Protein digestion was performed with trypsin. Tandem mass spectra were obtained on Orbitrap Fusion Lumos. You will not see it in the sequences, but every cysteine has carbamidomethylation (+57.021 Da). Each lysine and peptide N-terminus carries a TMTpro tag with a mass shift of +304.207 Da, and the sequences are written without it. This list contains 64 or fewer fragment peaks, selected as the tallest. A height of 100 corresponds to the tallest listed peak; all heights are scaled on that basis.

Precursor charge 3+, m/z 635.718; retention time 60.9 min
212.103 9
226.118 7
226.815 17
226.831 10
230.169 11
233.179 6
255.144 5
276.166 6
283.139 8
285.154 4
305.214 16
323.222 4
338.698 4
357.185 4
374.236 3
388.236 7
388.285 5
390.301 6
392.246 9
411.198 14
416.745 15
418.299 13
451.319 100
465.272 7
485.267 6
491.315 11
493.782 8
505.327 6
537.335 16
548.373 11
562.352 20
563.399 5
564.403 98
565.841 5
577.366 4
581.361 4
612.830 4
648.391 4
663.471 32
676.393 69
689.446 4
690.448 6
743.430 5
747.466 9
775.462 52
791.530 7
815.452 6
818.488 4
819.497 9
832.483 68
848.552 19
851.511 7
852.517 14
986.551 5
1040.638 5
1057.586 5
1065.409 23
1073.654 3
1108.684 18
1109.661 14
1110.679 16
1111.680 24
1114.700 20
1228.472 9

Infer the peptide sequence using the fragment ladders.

For the precursor at m/z 635.718 in charge state 3+, the neutral mass is 1904.132 Da.

In the y series, reading runs from the C-terminus and begins at water plus a proton (19.018):
y1 451.319: +432.301 = K(+304.21)
y2 564.403: +113.084 = L/I
y3 663.471: +99.068 = V
y4 791.530: +128.059 = Q
y5 848.552: +57.022 = G
y ion 1073.654: +225.102 = maybe P + Q; order not shown
Intact peptide (MH+) less the final y ion: 831.49 = a gap (residues unknown)

From the N-terminus, the b series, with one proton (1.007) as its origin:
b1 392.246: +391.239 = S with the terminal +304.21
b2 491.315: +99.069 = V
b3 562.352: +71.037 = A
b4 676.393: +114.041 = N
b5 775.462: +99.069 = V
b6 832.483: +57.021 = G
b8 986.551: +154.068 = maybe G + P; order not shown
b9 1057.586: +71.035 = A

From these steps alone: SVANVG[154.068]AGQVLK. L = Leu or Ile.

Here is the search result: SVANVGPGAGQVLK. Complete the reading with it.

154.068 Da is PG, whose residues add up to 154.074.
The whole peptide comes to 1904.134 Da, against 1904.132 measured.

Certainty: 99%
Explained peaks: [(212.103, "GPG internal"), (226.118, "PGA internal"), (283.139, "GPGA internal"), (285.154, "VAN internal"), (305.214, "tag ion"), (392.246, "b_1"), (411.198, "PGAGQ internal"), (451.319, "y_1"), (491.315, "b_2"), (537.335, "y_8 2+"), (562.352, "b_3"), (564.403, "y_2"), (565.841, "y_9 2+"), (663.471, "y_3"), (676.393, "b_4"), (747.466, "a_5"), (775.462, "b_5"), (791.530, "y_4"), (815.452, "b_6-NH3"), (832.483, "b_6"), (848.552, "y_5"), (986.551, "b_8"), (1057.586, "b_9"), (1073.654, "y_8")]